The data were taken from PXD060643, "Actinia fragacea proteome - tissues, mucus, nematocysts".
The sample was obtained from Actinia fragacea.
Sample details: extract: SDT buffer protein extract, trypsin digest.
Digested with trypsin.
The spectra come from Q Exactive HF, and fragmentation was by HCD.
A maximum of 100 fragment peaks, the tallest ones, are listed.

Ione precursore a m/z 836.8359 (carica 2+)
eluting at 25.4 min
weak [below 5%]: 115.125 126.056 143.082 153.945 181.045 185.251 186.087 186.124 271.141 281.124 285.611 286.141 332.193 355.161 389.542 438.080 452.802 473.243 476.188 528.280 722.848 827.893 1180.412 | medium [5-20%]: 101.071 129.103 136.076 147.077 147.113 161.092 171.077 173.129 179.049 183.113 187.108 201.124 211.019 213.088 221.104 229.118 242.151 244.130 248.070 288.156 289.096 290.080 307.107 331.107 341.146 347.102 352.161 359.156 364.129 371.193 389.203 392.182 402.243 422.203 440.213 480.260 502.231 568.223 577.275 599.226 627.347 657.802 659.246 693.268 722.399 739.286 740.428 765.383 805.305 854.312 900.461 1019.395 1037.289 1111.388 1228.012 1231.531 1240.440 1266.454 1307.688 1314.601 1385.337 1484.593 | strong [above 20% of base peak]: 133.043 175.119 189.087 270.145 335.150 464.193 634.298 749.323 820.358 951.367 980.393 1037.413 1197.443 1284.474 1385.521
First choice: TSVTSC(+57.02)GC(+57.02)ADGLEC(+57.02)R, probability 90%
Modified residues: carbamidomethylation on C6, carbamidomethylation on C8 and carbamidomethylation on C14 | Chemical formula: C62H105N21O27S3 | Cleavages seen: 13 of 14 | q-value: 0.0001 | Protein: Uncharacterized protein LOC116303313 (LOC116303313, A0A6P8IQZ6) | Neutral mass: 1671.657 Da | Stretches of unproven order: T1-S2
Explained peaks:
* 133.043 = imm. C(cam)
* 161.092 = a2
* 171.077 = b2-H2O
* 173.129 = int. VT-CO
* 175.119 = y1
* 183.113 = int. VT-H2O
* 187.108 = int. SV
* 189.087 = b2
* 201.124 = int. VT
* 248.070 = int. SC(+57.02)
* 270.145 = b3-H2O
* 286.141 = int. DGL
* 288.156 = b3
* 289.096 = int. GC(+57.02)A
* 290.080 = int. EC(+57.02)
* 335.150 = y2
* 347.102 = int. C(+57.02)AD
* 371.193 = b4-H2O
* 389.203 = b4
* 464.193 = y3
* 577.275 = y4
* 599.226 = y10^2+
* 634.298 = y5
* 693.268 = y12^2+
* 749.323 = y6
* 820.358 = y7
* 980.393 = y8
* 1019.395 = y9-H2O
* 1037.413 = y9
* 1180.412 = y10-NH3
* 1197.443 = y10
* 1266.454 = y11-H2O
* 1284.474 = y11
* 1385.521 = y12
* 1484.593 = y13